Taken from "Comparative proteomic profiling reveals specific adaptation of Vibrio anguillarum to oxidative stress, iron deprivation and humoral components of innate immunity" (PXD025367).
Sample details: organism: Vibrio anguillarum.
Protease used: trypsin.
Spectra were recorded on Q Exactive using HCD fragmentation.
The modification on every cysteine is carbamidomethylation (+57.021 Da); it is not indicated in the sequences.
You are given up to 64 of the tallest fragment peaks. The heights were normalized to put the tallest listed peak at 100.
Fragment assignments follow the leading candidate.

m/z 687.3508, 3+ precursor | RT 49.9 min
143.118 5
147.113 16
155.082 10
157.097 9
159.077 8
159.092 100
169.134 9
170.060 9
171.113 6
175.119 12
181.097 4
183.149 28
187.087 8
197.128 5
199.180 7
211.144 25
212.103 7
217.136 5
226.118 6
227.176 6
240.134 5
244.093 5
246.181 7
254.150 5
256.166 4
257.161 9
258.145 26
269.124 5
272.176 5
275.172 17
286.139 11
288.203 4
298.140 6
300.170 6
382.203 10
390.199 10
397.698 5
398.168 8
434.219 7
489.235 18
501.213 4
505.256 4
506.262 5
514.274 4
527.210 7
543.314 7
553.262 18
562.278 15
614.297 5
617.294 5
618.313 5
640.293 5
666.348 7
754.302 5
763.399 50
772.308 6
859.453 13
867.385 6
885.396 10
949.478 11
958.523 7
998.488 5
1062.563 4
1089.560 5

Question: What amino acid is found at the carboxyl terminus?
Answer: It is lysine (K).

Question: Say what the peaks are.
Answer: y(1) +K = 147.113, y(2) +Q = 275.172, y(3) +D = 390.199, y(4) +Y = 553.262, y(5) +L = 666.348, y(6) +P = 763.399, y(6)^2 = 382.203, y(7) +W = 949.478, y(8) +L = 1062.563, b(2) +TG = 159.077, b(8) = 772.308, b(9) +L = 885.396, b(10) +I = 998.488, y(2)-H2O = 257.161, y(2)-NH3 = 258.145, b(8)-H2O = 754.302, b(9)-H2O = 867.385, internal PL-CO = 183.149, internal LI-CO = 199.180, internal PL = 211.144, internal PN = 212.103, internal LI = 227.176, internal DQ = 244.093, internal PNG = 269.124, internal LW-CO = 272.176, internal LW = 300.170, internal PNGE = 398.168, internal PLYD = 489.235, internal PNGEE = 527.210, internal PLYDQ = 617.294, internal PNGEEL = 640.293, immonium W = 159.092

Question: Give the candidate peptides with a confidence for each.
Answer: TGSPNGEELILWPLYDQK, probability 99%

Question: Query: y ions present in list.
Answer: y1, y2, y3, y4, y5, y6, y7 and y8.